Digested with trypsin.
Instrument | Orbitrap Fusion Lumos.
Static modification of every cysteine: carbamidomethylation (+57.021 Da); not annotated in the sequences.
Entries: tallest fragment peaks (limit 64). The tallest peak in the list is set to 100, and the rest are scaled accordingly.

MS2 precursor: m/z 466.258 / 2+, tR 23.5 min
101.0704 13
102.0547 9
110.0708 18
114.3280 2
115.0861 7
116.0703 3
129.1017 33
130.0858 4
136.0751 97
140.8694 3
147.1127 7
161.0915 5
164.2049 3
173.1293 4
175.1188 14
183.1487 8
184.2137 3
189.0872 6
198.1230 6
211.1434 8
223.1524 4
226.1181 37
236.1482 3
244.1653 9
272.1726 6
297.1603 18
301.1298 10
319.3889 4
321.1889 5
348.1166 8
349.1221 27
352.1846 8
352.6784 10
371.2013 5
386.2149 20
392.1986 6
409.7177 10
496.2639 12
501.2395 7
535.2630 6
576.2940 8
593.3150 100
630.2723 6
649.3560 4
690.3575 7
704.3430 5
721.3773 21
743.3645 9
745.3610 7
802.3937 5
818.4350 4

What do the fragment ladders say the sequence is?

For precursor m/z 466.258 and charge 2+: neutral mass 930.501 Da.

y series, read from the C-terminus, starting from water plus a proton (19.018):
y1 175.1188: +156.1010 = R
y(n) 496.2639: +321.1451 = residues left unassigned
y(n) 593.3150: +97.0511 = P
y(n) 721.3773: +128.0623 = Q
y(n) 818.4350: +97.0577 = P
Intact peptide (MH+) less the final y ion: 113.07 = L/I

Together the steps give LPQP<321.1451>R, with each open stretch written as its mass. Leu and Ile weigh the same, so both are written L.

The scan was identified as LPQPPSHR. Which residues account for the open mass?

Gap 321.1451 -> PSH (321.144)
The whole peptide comes to 930.504 Da, against 930.501 measured.

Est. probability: 99%
Fragment annotation: 101.07 (imm Q) | 110.07 (imm H) | 175.12 (y(1)+) | 183.15 (a(2)+) | 211.14 (b(2)+) | 297.16 (y(5)++) | 321.19 (b(3)-H2O+) | 352.18 (y(6)-H2O++) | 352.68 (y(6)-NH3++) | 409.72 (y(7)++) | 496.26 (y(4)+) | 576.29 (y(5)-NH3+) | 593.32 (y(5)+) | 704.34 (y(6)-NH3+) | 721.38 (y(6)+) | 818.44 (y(7)+)